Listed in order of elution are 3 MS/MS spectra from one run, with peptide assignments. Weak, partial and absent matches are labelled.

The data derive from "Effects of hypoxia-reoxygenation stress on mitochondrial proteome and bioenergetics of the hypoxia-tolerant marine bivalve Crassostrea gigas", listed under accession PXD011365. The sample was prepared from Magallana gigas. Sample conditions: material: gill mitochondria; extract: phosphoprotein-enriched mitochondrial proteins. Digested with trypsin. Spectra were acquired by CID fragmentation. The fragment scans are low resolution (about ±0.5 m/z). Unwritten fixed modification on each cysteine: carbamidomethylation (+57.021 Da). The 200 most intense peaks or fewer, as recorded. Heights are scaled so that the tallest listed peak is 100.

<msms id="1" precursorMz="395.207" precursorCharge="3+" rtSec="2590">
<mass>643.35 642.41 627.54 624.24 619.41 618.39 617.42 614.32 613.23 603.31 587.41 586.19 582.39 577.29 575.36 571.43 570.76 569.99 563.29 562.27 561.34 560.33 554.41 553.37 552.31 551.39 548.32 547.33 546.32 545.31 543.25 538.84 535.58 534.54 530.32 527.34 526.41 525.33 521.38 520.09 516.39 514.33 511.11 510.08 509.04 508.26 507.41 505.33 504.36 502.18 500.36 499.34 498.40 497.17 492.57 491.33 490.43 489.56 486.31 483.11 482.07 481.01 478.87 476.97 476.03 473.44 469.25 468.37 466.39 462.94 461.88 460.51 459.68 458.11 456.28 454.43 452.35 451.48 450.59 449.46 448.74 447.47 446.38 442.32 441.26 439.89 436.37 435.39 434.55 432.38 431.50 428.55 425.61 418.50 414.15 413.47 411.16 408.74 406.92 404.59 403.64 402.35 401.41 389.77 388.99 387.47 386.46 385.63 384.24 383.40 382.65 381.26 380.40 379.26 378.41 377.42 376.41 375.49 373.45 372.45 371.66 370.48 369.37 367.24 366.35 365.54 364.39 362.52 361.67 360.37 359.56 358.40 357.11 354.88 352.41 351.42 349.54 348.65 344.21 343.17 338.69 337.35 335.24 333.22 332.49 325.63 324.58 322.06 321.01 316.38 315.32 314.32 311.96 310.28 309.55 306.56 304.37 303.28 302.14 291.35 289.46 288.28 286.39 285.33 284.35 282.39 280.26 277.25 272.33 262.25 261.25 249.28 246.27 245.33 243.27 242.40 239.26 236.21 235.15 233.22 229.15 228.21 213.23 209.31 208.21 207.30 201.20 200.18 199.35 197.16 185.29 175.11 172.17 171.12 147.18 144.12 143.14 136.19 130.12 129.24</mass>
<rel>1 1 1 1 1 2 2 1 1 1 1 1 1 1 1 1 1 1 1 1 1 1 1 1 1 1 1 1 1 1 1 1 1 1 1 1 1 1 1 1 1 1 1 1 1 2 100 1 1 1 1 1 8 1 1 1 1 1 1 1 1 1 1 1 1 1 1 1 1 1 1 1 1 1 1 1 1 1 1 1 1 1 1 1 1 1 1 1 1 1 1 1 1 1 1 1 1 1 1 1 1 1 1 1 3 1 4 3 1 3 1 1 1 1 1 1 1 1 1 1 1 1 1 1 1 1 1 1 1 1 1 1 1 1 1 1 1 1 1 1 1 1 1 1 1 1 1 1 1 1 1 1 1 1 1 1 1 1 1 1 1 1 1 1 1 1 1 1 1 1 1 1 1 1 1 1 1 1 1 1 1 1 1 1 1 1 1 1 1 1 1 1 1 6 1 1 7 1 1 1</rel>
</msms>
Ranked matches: {"GLGTHDSDLIR": 0.60, "something else": 0.40}
Assigned peaks: 507.41: y9^2, 171.12: b2, 143.14: a2, 498.40: y4-H2O or y9-H2O^2

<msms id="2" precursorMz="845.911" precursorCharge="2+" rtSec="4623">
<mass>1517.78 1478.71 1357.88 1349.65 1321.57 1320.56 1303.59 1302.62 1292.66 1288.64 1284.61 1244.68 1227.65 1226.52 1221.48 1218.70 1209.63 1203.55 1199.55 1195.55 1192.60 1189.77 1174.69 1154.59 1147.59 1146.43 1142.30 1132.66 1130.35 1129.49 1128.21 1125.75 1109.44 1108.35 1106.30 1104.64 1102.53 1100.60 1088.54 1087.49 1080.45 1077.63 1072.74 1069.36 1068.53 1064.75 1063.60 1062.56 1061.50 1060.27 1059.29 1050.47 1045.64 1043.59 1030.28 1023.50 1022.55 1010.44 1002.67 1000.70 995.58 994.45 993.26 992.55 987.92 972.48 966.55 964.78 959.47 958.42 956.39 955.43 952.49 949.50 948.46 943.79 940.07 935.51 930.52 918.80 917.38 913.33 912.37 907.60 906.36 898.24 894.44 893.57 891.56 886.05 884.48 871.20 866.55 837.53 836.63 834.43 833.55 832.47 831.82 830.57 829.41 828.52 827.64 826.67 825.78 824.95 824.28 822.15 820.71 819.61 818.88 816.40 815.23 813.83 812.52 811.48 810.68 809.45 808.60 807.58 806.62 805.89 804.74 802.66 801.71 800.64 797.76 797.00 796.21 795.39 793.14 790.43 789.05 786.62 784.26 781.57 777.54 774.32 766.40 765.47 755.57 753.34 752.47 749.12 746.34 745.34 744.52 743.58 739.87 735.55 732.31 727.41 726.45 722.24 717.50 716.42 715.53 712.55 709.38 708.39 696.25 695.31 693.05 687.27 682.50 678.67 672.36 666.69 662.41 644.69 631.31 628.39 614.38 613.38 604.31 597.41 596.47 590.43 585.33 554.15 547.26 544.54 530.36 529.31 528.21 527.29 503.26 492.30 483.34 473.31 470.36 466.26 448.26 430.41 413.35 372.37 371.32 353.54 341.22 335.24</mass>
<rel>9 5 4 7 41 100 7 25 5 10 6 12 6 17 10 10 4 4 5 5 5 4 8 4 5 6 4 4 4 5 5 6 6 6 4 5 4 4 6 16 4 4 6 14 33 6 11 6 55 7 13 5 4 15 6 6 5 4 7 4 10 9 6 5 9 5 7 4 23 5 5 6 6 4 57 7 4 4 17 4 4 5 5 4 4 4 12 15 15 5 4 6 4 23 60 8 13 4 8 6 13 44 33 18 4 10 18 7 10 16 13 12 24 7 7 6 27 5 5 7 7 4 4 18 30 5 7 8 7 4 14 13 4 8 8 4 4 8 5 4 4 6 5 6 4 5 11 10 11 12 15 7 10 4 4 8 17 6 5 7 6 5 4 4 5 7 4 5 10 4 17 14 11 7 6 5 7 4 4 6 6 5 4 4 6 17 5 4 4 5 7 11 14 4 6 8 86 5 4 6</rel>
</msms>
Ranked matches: {"IVEMMQDESTGVPVR": 0.99}
Assigned peaks: 371.32: y3, 470.36: y4, 527.29: y5, 628.39: y6, 715.53: y7, 959.47: y9, 1087.49: y10, 1218.70: y11, 1349.65: y12, 1478.71: y13, 739.87: y13^2, 473.31: b4, 604.31: b5, 732.31: b6, 1221.48: b11, 1320.56: b12, 958.42: b8-H2O, 1146.43: b10-H2O, 1302.62: b12-H2O, 836.63: parent-H2O^2, 372.37: y3 iso1, 528.21: y5 iso1, 716.42: y7 iso1, 1088.54: y10 iso1, 1321.57: b12 iso1

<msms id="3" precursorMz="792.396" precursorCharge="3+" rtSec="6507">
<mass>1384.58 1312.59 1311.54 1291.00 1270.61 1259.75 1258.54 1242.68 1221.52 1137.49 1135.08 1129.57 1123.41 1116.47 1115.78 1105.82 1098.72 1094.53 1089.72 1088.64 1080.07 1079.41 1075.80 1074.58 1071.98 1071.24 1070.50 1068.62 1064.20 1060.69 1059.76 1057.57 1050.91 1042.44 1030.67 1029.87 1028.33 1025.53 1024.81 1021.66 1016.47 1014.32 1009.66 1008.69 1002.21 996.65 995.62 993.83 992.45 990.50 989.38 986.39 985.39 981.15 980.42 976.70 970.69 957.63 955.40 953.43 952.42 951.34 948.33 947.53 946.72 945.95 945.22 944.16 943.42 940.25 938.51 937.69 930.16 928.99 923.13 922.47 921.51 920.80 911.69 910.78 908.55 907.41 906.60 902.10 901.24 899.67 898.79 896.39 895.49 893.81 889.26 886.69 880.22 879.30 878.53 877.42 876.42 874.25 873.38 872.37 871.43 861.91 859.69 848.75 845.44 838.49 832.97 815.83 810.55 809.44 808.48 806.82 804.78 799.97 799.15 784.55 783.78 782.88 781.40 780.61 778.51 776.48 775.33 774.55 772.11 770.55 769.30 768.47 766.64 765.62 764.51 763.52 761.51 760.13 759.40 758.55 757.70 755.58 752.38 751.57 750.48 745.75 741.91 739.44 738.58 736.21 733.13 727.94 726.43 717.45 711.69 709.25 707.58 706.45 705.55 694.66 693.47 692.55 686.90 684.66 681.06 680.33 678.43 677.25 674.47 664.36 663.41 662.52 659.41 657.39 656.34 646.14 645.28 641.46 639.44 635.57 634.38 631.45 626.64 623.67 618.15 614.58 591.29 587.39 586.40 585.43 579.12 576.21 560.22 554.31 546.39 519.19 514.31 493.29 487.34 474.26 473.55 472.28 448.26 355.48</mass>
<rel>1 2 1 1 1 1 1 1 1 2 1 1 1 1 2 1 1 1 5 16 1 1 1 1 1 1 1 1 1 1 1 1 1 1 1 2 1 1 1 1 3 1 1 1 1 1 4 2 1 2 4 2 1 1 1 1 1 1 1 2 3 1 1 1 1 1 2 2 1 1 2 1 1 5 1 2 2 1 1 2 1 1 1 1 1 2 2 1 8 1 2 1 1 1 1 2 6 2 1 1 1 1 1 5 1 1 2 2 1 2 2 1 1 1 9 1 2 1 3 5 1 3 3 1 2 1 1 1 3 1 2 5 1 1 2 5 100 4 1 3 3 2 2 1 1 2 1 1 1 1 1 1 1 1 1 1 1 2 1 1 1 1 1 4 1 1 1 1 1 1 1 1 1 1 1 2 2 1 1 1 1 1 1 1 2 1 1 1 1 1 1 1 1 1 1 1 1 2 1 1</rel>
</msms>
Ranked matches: {"AKGETVGEEDIEKIIEDESQR": 0.90}
Assigned peaks: 634.38: y5, 763.52: y6, 876.42: y7, 989.38: y8, 895.49: y15^2, 995.62: y17^2, 1088.64: y19^2, 586.40: b6, 1016.47: b10, 750.48: b14^2, 928.99: b17^2, 587.39: b6 iso1, 764.51: y6 iso1, 877.42: y7 iso1, 990.50: y8 iso1